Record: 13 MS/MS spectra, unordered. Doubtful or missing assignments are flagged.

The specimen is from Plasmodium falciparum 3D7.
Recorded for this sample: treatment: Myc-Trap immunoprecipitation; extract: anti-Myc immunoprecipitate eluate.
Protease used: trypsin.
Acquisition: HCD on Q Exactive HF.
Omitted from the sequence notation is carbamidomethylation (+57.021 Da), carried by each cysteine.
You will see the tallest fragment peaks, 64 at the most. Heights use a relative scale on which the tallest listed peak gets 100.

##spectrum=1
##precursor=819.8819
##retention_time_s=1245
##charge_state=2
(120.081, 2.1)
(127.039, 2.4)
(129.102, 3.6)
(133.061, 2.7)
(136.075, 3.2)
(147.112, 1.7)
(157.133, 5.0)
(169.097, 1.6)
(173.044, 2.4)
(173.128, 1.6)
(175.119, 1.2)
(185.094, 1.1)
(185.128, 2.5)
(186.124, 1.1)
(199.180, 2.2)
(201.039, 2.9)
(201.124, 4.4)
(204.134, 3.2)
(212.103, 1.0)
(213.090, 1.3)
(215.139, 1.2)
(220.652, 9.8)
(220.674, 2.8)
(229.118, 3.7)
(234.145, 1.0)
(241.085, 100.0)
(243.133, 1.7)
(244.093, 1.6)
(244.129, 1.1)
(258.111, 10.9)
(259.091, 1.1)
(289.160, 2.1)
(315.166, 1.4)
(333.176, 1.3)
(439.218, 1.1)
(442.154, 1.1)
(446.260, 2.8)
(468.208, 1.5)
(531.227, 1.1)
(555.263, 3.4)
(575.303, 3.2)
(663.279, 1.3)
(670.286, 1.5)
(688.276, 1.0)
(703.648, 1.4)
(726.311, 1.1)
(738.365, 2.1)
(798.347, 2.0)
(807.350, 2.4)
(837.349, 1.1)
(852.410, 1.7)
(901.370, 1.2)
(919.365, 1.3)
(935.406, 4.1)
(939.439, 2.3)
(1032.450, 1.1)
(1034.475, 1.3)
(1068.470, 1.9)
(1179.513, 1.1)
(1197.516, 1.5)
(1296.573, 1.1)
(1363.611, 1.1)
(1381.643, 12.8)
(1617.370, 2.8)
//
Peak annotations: 175.12 (y1), 289.16 (y2), 555.26 (y4), 670.29 (y5), 798.35 (y6), 935.41 (y7), 468.21 (y7(2+)), 1034.48 (y8), 1296.57 (y10), 229.12 (b2), 439.22 (b4-H2O), 201.12 (a2), 120.08 (Imm-F)
Rank 1: EVLDFVHQDHENR picked at isotope +1
Reliability: 0.90
Other contenders: none close
Elemental formula: C70H104N22O24
Calculated mass: 1636.7594 Da
Intensity explained: 12%

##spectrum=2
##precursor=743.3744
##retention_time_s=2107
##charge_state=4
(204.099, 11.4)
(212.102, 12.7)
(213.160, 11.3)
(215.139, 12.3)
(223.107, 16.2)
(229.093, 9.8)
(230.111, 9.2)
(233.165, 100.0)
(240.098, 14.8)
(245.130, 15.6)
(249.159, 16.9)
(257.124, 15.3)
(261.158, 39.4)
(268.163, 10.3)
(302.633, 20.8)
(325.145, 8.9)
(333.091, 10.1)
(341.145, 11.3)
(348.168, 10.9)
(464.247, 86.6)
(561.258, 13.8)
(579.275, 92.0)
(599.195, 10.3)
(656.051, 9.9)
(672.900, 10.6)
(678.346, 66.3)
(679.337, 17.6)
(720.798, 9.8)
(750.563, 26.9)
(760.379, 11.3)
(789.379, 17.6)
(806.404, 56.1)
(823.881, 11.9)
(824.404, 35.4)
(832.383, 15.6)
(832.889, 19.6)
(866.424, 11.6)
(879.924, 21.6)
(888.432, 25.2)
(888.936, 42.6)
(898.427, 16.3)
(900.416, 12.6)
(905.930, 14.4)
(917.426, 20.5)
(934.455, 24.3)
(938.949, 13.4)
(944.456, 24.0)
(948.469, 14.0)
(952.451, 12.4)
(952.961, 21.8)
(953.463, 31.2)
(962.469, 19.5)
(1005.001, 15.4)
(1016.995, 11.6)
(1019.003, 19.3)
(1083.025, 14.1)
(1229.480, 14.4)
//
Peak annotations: 464.25 (y4), 579.28 (y5), 678.35 (y6), 806.40 (y7), 934.46 (y8), 261.16 (b2), 888.43 (b7), 905.93 (b14(2+)), 962.47 (b15(2+)), 1019.00 (b16(2+)), 1083.03 (b17(2+)), 561.26 (y5-H2O), 789.38 (y7-NH3), 917.43 (y8-NH3), 953.46 (b15-H2O(2+)), 233.17 (a2), 213.16 (int(VL)), 257.12 (int(QQ))
Rank 1: FLEQQNQVLQTKWELLQQVDTSTR with a potassium ion in place of a proton (+37.956 Da); the site is not settled
Reliability: 0.40
Other contenders: none close

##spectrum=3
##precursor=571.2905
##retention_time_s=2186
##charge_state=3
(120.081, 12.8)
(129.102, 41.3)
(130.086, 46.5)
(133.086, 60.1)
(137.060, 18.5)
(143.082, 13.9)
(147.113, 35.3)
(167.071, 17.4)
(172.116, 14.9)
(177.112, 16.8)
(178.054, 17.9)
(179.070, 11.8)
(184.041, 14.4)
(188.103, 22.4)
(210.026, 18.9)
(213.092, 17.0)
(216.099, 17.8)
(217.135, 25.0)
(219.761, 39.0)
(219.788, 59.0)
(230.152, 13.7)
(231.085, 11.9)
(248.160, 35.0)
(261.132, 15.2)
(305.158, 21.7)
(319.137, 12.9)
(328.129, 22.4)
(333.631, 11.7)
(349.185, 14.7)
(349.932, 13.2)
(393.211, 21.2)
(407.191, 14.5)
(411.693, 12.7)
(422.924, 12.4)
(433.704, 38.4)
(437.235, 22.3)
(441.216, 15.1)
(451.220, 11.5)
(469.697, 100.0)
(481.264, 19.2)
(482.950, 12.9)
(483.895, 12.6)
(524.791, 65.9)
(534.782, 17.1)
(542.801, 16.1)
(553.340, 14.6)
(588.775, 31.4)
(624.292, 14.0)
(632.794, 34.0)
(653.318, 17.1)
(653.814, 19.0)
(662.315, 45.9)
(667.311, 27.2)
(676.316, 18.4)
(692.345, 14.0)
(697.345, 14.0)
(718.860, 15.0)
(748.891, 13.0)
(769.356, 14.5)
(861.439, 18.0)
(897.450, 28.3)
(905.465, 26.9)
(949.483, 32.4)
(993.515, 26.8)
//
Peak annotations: 147.11 (y1), 248.16 (y2), 692.35 (y12(2+)), 748.89 (y13(2+)), 216.10 (b2), 129.10 (y1-H2O), 130.09 (y1-NH3), 230.15 (y2-H2O), 188.10 (a2)
Rank 1: NTINQTIDVLNSITK plus a calcium ion in place of two protons (+37.947 Da), site not determined
Reliability: 0.35
Other contenders: none close

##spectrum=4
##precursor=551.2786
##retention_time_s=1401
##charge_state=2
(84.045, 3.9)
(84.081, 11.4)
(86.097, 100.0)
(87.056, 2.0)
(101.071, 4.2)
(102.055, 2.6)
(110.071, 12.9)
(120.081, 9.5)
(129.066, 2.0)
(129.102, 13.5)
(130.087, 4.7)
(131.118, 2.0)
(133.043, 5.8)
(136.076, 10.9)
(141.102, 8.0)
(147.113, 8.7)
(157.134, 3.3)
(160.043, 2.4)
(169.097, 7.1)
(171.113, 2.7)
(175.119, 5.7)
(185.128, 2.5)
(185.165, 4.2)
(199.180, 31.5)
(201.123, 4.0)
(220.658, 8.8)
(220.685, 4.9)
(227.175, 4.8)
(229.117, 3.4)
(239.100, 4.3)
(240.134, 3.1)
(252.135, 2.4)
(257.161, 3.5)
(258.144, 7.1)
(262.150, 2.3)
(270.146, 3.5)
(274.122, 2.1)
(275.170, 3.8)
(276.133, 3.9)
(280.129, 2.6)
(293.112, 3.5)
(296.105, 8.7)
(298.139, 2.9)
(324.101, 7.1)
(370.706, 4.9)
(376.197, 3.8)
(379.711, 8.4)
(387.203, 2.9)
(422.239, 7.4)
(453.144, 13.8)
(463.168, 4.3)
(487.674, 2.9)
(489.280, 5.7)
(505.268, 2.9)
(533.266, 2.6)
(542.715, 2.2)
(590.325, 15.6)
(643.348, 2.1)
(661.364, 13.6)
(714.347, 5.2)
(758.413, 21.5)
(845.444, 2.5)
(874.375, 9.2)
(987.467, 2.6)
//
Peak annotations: 147.11 (y1), 275.17 (y2), 422.24 (y3), 714.35 (y5), 874.38 (y6), 987.47 (y7), 227.18 (b2), 387.20 (b3), 129.10 (y1-H2O), 130.09 (y1-NH3), 257.16 (y2-H2O), 258.14 (y2-NH3), 533.27 (y4-H2O), 199.18 (a2), 274.12 (int(IC)), 276.13 (int(FQ)), 293.11 (int(YE)), 296.11 (int(CY-CO)), 324.10 (int(CY)), 453.14 (int(CYE)), 84.05 (Imm-E-H2O), 84.08 (Imm-K-NH3), 86.10 (Imm-L/I), 101.07 (Imm-Q), 102.06 (Imm-E), 120.08 (Imm-F), 133.04 (Imm-C(cam)), 136.08 (Imm-Y)
Rank 1: IICYEFQK picked at isotope +1
Reliability: 0.99
Other contenders: none close
Elemental formula: C51H77N11O14S
Calculated mass: 1099.5372 Da
Intensity explained: 61%

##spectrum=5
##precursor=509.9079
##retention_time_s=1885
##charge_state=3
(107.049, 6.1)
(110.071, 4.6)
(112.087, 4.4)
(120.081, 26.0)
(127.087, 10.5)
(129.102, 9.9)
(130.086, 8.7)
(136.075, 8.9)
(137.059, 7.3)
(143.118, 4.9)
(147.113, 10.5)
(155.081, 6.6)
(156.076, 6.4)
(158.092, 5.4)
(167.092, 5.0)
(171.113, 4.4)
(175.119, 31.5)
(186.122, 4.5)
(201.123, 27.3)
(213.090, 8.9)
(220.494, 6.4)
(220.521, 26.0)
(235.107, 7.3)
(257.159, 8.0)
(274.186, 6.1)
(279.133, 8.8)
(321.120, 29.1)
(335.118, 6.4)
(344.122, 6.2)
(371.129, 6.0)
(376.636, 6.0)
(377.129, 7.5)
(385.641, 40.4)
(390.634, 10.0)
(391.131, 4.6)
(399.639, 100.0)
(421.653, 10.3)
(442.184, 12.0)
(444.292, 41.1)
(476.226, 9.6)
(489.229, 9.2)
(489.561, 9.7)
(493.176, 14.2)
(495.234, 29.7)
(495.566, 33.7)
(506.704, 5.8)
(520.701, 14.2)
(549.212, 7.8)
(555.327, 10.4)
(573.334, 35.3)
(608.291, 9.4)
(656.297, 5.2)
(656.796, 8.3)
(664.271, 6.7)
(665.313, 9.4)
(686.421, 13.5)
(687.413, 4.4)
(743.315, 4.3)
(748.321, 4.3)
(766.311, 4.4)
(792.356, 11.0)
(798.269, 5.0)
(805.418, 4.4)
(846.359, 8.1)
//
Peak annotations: 175.12 (y1), 274.19 (y2), 444.29 (y4), 573.33 (y5), 686.42 (y6), 608.29 (y11(2+)), 665.31 (y12(2+)), 476.23 (y13(3+)), 158.09 (y1-NH3), 257.16 (y2-NH3), 555.33 (y5-H2O), 656.30 (y12-H2O(2+)), 656.80 (y12-NH3(2+)), 171.11 (a2), 112.09 (Imm-R-NH3), 120.08 (Imm-F)
Rank 1: TPNFSGAEIEGLVR with a calcium ion in place of two protons (+37.947 Da) (unlocalised)
Reliability: 0.90
Other contenders: none close

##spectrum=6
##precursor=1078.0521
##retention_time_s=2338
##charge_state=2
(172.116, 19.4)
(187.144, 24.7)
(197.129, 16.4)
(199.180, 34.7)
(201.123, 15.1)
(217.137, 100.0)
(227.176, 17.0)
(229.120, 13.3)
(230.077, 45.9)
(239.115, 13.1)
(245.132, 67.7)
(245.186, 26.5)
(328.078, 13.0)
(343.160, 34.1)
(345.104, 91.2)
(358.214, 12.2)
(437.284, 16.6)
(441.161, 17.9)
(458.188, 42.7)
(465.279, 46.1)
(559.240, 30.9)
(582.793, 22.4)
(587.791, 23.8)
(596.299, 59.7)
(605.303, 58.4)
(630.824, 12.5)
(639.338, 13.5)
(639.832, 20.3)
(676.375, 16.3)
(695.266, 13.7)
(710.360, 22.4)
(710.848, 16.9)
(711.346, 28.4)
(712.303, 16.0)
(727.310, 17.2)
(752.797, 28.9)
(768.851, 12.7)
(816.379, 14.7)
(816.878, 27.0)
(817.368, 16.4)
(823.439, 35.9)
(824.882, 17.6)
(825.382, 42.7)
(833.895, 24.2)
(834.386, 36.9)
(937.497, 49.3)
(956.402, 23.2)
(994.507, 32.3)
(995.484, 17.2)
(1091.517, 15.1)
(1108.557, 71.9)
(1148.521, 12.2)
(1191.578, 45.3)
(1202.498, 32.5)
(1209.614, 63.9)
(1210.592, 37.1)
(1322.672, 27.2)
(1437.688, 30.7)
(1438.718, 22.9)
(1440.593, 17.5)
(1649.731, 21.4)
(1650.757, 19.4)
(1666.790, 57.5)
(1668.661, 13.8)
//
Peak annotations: 245.19 (y2), 227.18 (b2), 465.28 (b4), 676.38 (b6), 823.44 (b7), 937.50 (b8), 994.51 (b9), 1108.56 (b10), 1209.61 (b11), 605.30 (b11(2+)), 1322.67 (b12), 1437.69 (b13), 1666.79 (b15), 833.90 (b15(2+)), 358.21 (y3-H2O), 816.38 (y7-NH3), 1091.52 (b10-NH3), 1191.58 (b11-H2O), 596.30 (b11-H2O(2+)), 710.36 (b13-H2O(2+)), 710.85 (b13-NH3(2+)), 1649.73 (b15-NH3), 824.88 (b15-H2O(2+)), 825.38 (b15-NH3(2+)), 199.18 (a2), 437.28 (a4), 201.12 (int(LD-CO)), 217.14 (int(IM-CO)), 229.12 (int(LD)), 230.08 (int(DN)), 239.12 (int(TH)), 245.13 (int(IM)), 343.16 (int(LDN)), 345.10 (int(DND)), 458.19 (int(LDND)), 711.35 (b13-NH3(2+)+i)
Rank 1: IITHPNFNGNTLDNDIMLI
Reliability: 0.99
Other contenders: none close
Elemental formula: C95H151N25O30S
Calculated mass: 2154.0779 Da
Intensity explained: 70%
Peptide ends: one end was not made by the enzyme

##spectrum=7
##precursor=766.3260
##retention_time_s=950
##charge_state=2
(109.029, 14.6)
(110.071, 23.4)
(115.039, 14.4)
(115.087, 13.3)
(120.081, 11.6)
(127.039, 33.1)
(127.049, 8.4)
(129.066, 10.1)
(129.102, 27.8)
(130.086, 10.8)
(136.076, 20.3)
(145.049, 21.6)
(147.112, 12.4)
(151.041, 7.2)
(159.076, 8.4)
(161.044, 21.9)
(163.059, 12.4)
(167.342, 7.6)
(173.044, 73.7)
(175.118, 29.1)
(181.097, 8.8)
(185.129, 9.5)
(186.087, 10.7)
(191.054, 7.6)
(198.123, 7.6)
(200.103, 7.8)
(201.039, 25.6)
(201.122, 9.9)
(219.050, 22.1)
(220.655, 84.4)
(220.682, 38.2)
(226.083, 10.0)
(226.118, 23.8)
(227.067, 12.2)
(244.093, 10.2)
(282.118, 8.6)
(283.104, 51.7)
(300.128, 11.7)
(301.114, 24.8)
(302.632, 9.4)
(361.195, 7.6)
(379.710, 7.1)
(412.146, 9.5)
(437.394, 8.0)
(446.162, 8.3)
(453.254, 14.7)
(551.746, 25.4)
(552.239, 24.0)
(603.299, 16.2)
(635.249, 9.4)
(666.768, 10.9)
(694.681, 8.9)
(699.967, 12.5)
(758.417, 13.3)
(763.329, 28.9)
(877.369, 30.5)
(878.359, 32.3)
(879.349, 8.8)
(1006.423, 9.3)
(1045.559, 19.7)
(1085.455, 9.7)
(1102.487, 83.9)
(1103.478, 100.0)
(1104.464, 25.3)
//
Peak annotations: 175.12 (y1), 361.20 (y2), 603.30 (y5), 763.33 (y6), 877.37 (y7), 1102.49 (y9), 551.75 (y9(2+)), 244.09 (b2), 301.11 (b3), 1085.46 (y9-NH3), 226.08 (b2-H2O), 227.07 (b2-NH3), 283.10 (b3-H2O), 412.15 (b4-NH3), 300.13 (int(NGQ))
Rank 1: ENGQPQNCGGQWR picked at isotope +1
Reliability: 0.30
Other contenders: ENGQPQN[+0.9840]CGGQWR (0.25); ENGQ[+0.9840]PQNCGGQWR (0.20); ENGQPQ[+0.9840]NCGGQWR (0.15)

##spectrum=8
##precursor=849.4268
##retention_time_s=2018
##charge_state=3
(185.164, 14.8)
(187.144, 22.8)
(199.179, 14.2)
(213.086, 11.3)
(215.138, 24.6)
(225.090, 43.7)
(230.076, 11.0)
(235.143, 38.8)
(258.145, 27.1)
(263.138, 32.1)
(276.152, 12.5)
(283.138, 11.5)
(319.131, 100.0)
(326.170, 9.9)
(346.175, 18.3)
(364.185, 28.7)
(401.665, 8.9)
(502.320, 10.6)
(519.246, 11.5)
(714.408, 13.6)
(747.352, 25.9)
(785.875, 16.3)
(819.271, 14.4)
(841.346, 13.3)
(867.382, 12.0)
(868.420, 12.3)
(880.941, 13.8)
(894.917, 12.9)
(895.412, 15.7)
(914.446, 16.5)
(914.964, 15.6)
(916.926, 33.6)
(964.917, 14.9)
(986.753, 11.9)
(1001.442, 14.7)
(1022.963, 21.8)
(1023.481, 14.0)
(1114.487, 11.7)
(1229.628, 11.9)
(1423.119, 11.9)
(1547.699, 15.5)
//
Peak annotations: 276.15 (y2), 502.32 (y4), 714.41 (y6), 867.38 (y7), 914.45 (y17(2+)), 263.14 (b2), 364.19 (b3), 916.93 (b17(2+)), 1022.96 (b19(2+)), 258.15 (y2-H2O), 346.18 (b3-H2O), 235.14 (a2), 283.14 (int(NPA)), 326.17 (int(PDI))
Rank 1: VYTIQNPALPFAAVHGDPDIIEK, carrying a calcium ion in place of two protons (+37.947 Da) at an undetermined site
Reliability: 0.40
Other contenders: none close

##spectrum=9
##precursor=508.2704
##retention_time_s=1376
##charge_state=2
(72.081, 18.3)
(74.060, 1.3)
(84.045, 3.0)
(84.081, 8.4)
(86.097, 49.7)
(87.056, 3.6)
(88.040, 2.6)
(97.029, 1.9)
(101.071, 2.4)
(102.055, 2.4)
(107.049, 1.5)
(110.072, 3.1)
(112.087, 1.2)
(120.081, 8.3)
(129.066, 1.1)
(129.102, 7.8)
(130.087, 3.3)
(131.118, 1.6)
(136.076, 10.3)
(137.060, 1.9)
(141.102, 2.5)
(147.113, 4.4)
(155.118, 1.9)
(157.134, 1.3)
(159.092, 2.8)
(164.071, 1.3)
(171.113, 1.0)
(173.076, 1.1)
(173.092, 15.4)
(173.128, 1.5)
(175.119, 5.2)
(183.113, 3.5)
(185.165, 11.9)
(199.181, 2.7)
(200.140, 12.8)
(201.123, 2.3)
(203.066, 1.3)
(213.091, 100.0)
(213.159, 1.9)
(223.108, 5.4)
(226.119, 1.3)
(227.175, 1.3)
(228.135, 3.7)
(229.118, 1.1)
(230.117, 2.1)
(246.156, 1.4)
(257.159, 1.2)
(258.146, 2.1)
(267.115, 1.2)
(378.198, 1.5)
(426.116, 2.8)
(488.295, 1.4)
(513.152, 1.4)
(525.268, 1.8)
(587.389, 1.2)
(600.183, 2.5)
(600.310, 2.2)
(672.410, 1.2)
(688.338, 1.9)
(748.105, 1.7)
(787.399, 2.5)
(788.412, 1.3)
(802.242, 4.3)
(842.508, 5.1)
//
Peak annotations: 147.11 (y1), 378.20 (y4), 525.27 (y5), 688.34 (y6), 787.40 (y7), 228.14 (b2), 129.10 (y1-H2O), 130.09 (y1-NH3), 87.06 (a1), 200.14 (a2), 72.08 (Imm-V), 84.08 (Imm-K-NH3), 86.10 (Imm-L/I), 120.08 (Imm-F), 136.08 (Imm-Y)
Rank 1: NIVYFGSSK picked at isotope +1
Reliability: 0.70
Other contenders: none close

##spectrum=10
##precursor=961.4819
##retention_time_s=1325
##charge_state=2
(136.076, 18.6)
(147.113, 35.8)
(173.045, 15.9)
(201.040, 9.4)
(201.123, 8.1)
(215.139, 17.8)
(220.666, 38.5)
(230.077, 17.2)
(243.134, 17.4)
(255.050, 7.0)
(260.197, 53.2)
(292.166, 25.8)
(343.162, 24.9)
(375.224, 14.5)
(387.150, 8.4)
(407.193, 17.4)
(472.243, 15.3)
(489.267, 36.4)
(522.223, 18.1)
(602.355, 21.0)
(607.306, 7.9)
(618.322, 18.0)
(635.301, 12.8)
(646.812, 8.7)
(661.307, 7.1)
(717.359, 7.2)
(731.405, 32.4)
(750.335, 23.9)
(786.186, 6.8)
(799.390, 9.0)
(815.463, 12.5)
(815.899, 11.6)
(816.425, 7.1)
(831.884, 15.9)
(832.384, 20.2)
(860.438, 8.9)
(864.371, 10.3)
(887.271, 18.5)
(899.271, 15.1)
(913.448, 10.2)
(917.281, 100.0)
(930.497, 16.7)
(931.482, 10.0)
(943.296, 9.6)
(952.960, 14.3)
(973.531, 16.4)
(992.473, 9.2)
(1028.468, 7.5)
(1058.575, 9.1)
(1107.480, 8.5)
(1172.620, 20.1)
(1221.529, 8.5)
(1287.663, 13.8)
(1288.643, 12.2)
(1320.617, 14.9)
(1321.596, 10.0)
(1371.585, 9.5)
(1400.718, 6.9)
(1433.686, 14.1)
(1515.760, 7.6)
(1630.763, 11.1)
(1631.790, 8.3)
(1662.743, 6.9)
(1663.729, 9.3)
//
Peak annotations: no assignments
Rank 1: unidentified

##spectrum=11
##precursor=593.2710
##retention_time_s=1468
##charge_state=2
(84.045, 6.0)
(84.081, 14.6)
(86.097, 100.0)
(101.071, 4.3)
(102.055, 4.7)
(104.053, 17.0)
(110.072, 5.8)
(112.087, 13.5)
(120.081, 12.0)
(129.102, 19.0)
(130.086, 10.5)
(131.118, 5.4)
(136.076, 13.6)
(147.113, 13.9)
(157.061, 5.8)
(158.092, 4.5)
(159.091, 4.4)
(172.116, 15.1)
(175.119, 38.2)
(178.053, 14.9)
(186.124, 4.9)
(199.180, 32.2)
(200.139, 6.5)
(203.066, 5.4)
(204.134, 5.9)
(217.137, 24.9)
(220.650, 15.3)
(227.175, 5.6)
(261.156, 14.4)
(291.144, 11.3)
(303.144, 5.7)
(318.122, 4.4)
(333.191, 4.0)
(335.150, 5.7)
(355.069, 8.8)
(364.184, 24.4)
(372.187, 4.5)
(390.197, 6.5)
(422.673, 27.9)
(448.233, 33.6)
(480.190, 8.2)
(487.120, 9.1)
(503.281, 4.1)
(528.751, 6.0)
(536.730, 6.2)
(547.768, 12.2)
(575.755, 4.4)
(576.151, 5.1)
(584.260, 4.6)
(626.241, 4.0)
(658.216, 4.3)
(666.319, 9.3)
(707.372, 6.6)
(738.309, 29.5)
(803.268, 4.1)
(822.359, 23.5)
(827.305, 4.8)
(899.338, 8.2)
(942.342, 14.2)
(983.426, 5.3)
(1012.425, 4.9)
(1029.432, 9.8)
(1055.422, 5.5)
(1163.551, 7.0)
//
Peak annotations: 175.12 (y1), 335.15 (y2), 448.23 (y3), 822.36 (y7), 480.19 (y8(2+)), 536.73 (y9(2+)), 227.18 (b2), 364.18 (b3), 738.31 (b7), 158.09 (y1-NH3), 318.12 (y2-NH3), 942.34 (y8-NH3), 1055.42 (y9-NH3), 199.18 (a2), 86.10 (Imm-L/I), 104.05 (Imm-M), 112.09 (Imm-R-NH3)
Rank 1: LIDAGMDICR with a sodium ion in place of a proton (+21.982 Da) (unlocalised)
Reliability: 0.90
Other contenders: none close

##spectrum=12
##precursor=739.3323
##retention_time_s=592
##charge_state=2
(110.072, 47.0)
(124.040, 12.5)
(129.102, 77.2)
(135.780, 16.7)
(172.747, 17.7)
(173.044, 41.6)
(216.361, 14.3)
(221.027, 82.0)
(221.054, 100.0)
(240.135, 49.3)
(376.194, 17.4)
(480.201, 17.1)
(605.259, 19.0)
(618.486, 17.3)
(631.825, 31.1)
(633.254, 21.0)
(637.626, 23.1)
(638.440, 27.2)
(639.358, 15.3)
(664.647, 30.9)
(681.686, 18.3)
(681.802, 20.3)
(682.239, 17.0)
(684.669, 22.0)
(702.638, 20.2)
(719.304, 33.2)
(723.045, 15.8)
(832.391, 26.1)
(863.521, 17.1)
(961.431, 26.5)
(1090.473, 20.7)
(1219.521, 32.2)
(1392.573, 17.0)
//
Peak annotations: 376.19 (y3), 605.26 (y5), 719.30 (y6), 832.39 (y7), 961.43 (y8), 1090.47 (y9), 1219.52 (y10), 240.14 (b2-H2O)
Rank 1: EKEEELNNDNSR picked at isotope +1
Reliability: 0.99
Other contenders: none close
Elemental formula: C57H93N19O27
Calculated mass: 1475.6488 Da
Intensity explained: 23%

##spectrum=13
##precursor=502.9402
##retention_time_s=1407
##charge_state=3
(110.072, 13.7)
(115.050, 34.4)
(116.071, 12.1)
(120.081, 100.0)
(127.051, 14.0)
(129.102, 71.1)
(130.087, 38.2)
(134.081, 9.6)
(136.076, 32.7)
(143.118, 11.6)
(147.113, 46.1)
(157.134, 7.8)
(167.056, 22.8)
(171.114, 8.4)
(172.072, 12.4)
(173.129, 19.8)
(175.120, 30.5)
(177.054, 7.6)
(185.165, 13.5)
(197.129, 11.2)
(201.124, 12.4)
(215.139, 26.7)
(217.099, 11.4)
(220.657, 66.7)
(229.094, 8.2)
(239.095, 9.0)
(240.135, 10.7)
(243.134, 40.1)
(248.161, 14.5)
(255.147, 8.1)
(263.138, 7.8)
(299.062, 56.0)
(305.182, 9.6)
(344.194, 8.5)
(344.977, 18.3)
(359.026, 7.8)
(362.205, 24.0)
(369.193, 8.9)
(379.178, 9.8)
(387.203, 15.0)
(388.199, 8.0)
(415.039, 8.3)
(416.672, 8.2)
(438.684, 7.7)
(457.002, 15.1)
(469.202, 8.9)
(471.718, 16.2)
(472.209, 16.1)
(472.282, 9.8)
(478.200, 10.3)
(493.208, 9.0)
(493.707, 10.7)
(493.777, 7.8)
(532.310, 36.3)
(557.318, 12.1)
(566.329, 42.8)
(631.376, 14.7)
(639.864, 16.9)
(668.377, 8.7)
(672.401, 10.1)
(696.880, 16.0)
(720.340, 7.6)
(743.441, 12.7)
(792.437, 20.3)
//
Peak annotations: 147.11 (y1), 248.16 (y2), 305.18 (y3), 362.21 (y4), 532.31 (y6), 631.38 (y7), 566.33 (y12(2+)), 639.86 (y13(2+)), 668.38 (y14(2+)), 696.88 (y15(2+)), 115.05 (b2), 172.07 (b3), 229.09 (b4), 129.10 (y1-H2O), 130.09 (y1-NH3), 116.07 (y2-NH3(2+)), 344.19 (y4-H2O), 557.32 (y12-H2O(2+)), 120.08 (Imm-F)
Rank 1: GGGGFGSRSLVGLGGTK
Reliability: 0.99
Other contenders: none close
Elemental formula: C64H107N21O21
Calculated mass: 1505.7950 Da
Intensity explained: 43%
Peptide ends: one end was not made by the enzyme